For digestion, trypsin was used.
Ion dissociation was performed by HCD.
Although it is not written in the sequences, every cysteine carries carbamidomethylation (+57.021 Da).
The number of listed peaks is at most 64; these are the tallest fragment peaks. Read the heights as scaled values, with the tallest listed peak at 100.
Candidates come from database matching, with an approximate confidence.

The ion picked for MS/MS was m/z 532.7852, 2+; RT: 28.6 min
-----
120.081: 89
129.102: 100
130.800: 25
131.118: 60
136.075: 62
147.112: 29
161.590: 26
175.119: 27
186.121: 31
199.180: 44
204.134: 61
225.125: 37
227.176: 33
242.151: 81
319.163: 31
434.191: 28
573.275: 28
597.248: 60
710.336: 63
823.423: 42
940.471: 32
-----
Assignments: y1-H2O 129.102; imm(Y) 136.075; y1 147.112; int(IL-CO) 199.180; y2 204.134; b2-NH3 225.125; int(IL) 227.176; b2 242.151; y3 319.163; y4 434.191; y5 597.248; y6 710.336; y7 823.423
Shortlist:
1) LQILYDDGK 99%
Modified residues: none
Theoretical neutral mass: 1063.5550 Da
Error: +0.8 ppm
Matched intensity: 68%
Backbone bonds with an ion: 7 of 8